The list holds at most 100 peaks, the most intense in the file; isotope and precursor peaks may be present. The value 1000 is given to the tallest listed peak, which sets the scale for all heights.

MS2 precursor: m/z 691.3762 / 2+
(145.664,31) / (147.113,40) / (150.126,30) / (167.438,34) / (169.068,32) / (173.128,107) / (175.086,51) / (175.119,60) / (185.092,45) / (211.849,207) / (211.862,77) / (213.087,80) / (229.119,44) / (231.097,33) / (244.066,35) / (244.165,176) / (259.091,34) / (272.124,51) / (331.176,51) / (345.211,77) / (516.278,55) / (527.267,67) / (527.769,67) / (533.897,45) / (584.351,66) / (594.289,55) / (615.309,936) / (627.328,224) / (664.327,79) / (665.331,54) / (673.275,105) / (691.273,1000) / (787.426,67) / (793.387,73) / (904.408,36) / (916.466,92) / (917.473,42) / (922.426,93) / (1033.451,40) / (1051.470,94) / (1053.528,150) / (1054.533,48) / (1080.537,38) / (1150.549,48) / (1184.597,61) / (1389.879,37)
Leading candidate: SIKHENTVQTPK (prob. 0.99)
Modified residues: none | Elemental formula: C59H100N18O20 | Precursor error: +1.2 ppm | Share of listed intensity explained: 20% | Cleavages seen: 6 of 11 | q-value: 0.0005 | Species: Mus musculus | Measured neutral mass: 1380.738 Da
Annotated peaks:
147.113 → y1+
173.128 → a2+
244.165 → y2+
345.211 → y3+
527.267 → y9++
527.769 → y9++ isotope
787.426 → y7+
793.387 → b7-NH3+
916.466 → y8+
917.473 → y8+ isotope
1053.528 → y9+
1054.533 → y9+ isotope

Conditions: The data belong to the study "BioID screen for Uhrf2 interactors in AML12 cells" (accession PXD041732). Biological source: Mus musculus. The study asks which proteins interact with the ubiquitin ligase Uhrf2 in hepatocytes, since Uhrf2 regulates liver regeneration. AML12 cells with doxycycline-inducible Uhrf2-BioID were biotin-labelled, some also treated with the proteasome inhibitor MG-132, and biotinylated proteins were pulled down with streptavidin for mass spectrometry. Conditions of this sample: strain: AML12; material: hepatocyte cell line cells; genotype: doxycycline-inducible Uhrf2-BioID; treatment: doxycycline + MG-132; dose: doxycycline 10 ug/ml, MG-132 5 uM; medium: DMEM, 10% FBS, 1% penicillin/streptomycin, 50 uM biotin; extract: streptavidin pull-down of biotinylated proteins. Cleaved with trypsin. Instrument for these spectra: Q Exactive HF.